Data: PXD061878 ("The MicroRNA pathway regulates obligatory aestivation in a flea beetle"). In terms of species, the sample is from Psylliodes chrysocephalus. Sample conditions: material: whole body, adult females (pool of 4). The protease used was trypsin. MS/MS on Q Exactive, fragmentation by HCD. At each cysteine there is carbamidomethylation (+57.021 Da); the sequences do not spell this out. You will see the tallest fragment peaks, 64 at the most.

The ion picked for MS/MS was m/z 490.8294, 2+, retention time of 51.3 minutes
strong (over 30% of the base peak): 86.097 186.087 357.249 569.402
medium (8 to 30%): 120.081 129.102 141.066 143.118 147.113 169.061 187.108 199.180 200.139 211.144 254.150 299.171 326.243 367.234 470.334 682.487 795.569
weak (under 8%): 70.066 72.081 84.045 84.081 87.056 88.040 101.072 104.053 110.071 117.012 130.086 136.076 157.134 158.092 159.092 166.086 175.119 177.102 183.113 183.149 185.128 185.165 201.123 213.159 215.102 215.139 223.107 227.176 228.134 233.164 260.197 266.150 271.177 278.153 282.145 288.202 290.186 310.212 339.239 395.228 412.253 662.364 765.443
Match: ANIIVIPLK (secure, 99%)
Mass error: +1.3 ppm; Explained intensity: 75%; Bond coverage: 7 of 8; Species: Psylliodes chrysocephalus; Neutral mass: 979.644 Da; Stretches of unproven order: A1-N2
Interpreted peaks: imm(P) 70.066 | imm(V) 72.081 | imm(K-NH3) 84.081 | imm(L/I) 86.097 | imm(N) 87.056 | y1-H2O+ 129.102 | y1-NH3+ 130.086 | y1+ 147.113 | a2+ 158.092 | b2-NH3+ 169.061 | int. IP-CO 183.149 | int. IV-CO 185.165 | b2+ 186.087 | int. II-CO 199.180 | int. NI-CO 200.139 | int. IP 211.144 | int. IV 213.159 | int. II 227.176 | int. NI 228.134 | y2+ 260.197 | a3+ 271.177 | b3-NH3+ 282.145 | b3+ 299.171 | int. VIP 310.212 | int. IIV 326.243 | y3-H2O+ 339.239 | y3+ 357.249 | b4-NH3+ 395.228 | b4+ 412.253 | y4+ 470.334 | y5+ 569.402 | y6+ 682.487 | y7+ 795.569